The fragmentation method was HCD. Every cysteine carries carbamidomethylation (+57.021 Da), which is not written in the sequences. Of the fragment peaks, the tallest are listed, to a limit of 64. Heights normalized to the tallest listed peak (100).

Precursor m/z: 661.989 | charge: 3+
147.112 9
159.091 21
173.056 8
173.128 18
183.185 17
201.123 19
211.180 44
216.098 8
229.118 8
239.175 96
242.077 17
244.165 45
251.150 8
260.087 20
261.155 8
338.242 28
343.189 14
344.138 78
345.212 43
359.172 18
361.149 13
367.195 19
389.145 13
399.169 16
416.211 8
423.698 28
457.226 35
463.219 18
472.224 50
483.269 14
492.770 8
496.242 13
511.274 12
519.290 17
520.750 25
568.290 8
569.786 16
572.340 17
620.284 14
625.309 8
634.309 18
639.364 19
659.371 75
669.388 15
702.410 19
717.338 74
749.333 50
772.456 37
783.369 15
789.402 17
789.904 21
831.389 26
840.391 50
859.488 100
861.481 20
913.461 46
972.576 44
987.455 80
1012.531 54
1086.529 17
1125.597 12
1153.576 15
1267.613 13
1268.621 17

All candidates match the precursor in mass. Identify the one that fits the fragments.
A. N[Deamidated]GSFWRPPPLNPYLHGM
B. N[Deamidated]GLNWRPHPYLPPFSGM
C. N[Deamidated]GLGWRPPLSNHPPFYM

A, peptide N[Deamidated]GSFWRPPPLNPYLHGM.

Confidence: 99%
Interpreted peaks: 344.14 y3; 457.23 y4; 229.12 y4(2+); 620.28 y5; 717.34 y6; 359.17 y6(2+); 831.39 y7; 569.79 y10(2+); 789.40 y13(2+); 173.06 b2; 260.09 b3; 749.33 b6; 423.70 b7(2+); 472.22 b8(2+); 520.75 b9(2+); 1153.58 b10; 1267.61 b11; 634.31 b11(2+); 242.08 b3-H2O; 389.15 b4-H2O; 463.22 b8-H2O(2+); 568.29 b10-H2O(2+); 625.31 b11-H2O(2+); 519.29 internal PPPLN; 159.09 imm W; 789.90 y13(2+) iso1; 1268.62 b11 iso1